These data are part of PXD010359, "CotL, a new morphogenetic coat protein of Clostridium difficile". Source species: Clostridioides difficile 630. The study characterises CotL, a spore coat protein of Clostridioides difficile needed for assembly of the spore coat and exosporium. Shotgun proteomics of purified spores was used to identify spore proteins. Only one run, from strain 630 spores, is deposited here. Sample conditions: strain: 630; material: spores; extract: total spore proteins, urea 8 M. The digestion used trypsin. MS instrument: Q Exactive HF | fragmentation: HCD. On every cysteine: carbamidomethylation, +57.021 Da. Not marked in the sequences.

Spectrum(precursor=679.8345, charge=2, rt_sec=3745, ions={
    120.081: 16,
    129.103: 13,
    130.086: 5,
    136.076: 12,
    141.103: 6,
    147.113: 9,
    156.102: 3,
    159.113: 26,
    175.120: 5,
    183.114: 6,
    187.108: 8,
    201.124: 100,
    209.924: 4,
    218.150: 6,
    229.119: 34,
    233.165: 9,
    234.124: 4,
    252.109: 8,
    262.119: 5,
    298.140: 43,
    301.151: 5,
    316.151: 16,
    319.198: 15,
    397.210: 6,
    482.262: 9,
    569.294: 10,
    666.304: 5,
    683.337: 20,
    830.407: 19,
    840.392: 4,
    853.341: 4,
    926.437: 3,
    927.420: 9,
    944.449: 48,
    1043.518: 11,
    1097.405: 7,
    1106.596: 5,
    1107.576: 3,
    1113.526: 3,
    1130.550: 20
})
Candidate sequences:
#1 DLSVNFNSYTAK (very strong, 99%)
Explained intensity: 88% | Cleavages seen: 10 of 11 | Protein: Stage 0 sporulation protein A homolog (vncR, Q187I9) | Neutral mass: 1357.654 Da | Order not shown by the fragments: D1-L2
Assigned peaks:
- 120.081: imm F
- 129.103: y1-H2O
- 130.086: y1-NH3
- 136.076: imm Y
- 147.113: y1
- 159.113: int(SV-CO)
- 187.108: int(SV)
- 201.124: a2
- 218.150: y2
- 229.119: b2
- 234.124: int(NF-CO)
- 262.119: int(NF)
- 298.140: b3-H2O
- 301.151: int(SVN)
- 316.151: b3
- 319.198: y3
- 397.210: b4-H2O
- 482.262: y4
- 569.294: y5
- 666.304: y6-NH3
- 683.337: y6
- 830.407: y7
- 926.437: y8-H2O
- 927.420: y8-NH3
- 944.449: y8
- 1043.518: y9
- 1113.526: y10-NH3
- 1130.550: y10